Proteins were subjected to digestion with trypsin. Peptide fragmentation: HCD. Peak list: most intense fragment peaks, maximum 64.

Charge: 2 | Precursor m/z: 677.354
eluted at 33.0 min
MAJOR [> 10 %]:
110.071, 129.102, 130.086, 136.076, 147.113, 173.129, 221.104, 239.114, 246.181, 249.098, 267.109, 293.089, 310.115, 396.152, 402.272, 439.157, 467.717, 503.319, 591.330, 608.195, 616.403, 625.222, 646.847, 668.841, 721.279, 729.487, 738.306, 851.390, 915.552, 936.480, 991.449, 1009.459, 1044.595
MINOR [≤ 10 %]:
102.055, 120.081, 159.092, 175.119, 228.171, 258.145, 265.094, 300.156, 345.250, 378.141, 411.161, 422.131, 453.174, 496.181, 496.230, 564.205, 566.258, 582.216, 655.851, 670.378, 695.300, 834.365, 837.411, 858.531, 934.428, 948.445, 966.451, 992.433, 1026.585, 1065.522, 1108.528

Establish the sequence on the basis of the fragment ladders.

At charge 2+, a precursor m/z of 677.354 gives a neutral mass of 1352.693 Da.

We read the y series from the C-terminus, starting from water plus a proton (19.018):
y1 147.113: +128.095 = K
y2 246.181: +99.068 = V
y3 345.250: +99.069 = V
y4 402.272: +57.022 = G
y5 503.319: +101.047 = T
y6 616.403: +113.084 = L/I
y7 729.487: +113.084 = L/I
y8 858.531: +129.044 = E
y9 915.552: +57.021 = G
y10 1044.595: +129.043 = E
Remaining mass between the last y ion and MH+: 309.11 = residues not identified by this step

Series: b; read from: N-terminus; start: a proton (1.007):
b? 310.115: +309.108 = residues not identified by this step
b? 439.157: +129.042 = E
b? 496.181: +57.024 = G
b? 625.222: +129.041 = E
b? 738.306: +113.084 = L/I
b? 851.390: +113.084 = L/I
b? 1009.459: +158.069 = a gap that may be A + S, or G + T (this step gives no order)
b? 1108.528: +99.069 = V
Remaining mass between the last b ion and MH+ - H2O: 227.16 = a gap that may be K + V (this step gives no order)

So far the sequence reads (309.108 Da)EGELLTGVVK, with masses in place of the unread parts. Leu and Ile weigh the same, so both are written L.

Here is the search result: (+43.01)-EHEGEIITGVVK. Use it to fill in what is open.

309.108 = (+43.01)-EH (calculated 309.107)
The whole peptide comes to 1352.694 Da, against 1352.693 measured.

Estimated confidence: 0.90
Marked peaks:
110.071	immonium H
915.552	y9
267.109	internal HE
591.330	y11^2
147.113	y1
1044.595	y10
310.115	b2
129.102	y1-H2O
246.181	y2
738.306	b6
625.222	b5
130.086	y1-NH3
249.098	internal HE-H2O
503.319	y5
439.157	b3
402.272	y4
1009.459	b9
668.841	precursor-NH3^2
616.403	y6
851.390	b7
729.487	y7
239.114	internal HE-CO
991.449	b9-H2O
467.717	b8-H2O^2
258.145	internal TGV
1026.585	y10-H2O
1108.528	b10
858.531	y8
453.174	internal HEGE
496.181	b4
496.230	b9-H2O^2
228.171	y2-H2O
934.428	b8-H2O
345.250	y3
411.161	a3
102.055	immonium E
300.156	internal GEI